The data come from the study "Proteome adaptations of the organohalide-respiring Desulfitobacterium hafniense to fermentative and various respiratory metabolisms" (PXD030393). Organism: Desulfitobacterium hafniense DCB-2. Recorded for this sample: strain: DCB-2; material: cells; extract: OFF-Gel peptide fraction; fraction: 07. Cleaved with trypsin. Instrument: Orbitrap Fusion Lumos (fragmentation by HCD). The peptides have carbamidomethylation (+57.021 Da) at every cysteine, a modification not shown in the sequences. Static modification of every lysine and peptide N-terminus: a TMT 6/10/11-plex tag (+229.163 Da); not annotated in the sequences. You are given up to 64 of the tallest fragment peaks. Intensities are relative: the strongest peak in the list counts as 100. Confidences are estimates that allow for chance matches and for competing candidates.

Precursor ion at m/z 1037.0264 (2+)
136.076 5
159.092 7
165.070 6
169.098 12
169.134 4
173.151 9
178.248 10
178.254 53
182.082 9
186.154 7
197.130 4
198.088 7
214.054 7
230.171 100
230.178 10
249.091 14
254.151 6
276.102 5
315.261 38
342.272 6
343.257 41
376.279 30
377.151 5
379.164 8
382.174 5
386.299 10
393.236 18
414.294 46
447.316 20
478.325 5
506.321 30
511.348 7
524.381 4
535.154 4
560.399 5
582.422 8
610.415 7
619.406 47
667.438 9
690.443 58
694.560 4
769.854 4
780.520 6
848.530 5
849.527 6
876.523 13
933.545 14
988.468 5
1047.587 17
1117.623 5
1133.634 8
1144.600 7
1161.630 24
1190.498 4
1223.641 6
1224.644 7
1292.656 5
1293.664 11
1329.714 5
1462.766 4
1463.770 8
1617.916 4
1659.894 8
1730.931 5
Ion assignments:
- 182.082: y(1) +Y
- 393.236: b(1) +Y
- 506.321: b(2) +L
- 619.406: b(3) +L
- 690.443: b(4) +A
- 876.523: b(5) +W
- 933.545: b(6) +G
- 1047.587: b(7) +N
- 1161.630: b(8) +N
- 1329.714: b(10) +PA
- 379.164: y(3)-H2O
- 1144.600: b(8)-NH3
- 478.325: a(2)
- 848.530: a(5)
- 1133.634: a(8)
- 377.151: int TM[+15.9949]Q
- 136.076: immonium Y
- 159.092: immonium W
- 230.171: whole tag
Best candidate: YLLAWGNNPAVTM[+15.9949]QSY
Confidence: secure
PTMs: oxidation on M13 | Elemental formula: C92[13C]4H142N21[15N]O27S | Monoisotopic mass: 2072.0240 Da | Precursor error: +6.9 ppm | Intensity explained: 44% | Bond coverage: 10 of 15 | Cleavage: one end was not made by the enzyme | Residues the ladder does not order: P9-A10, V11-S15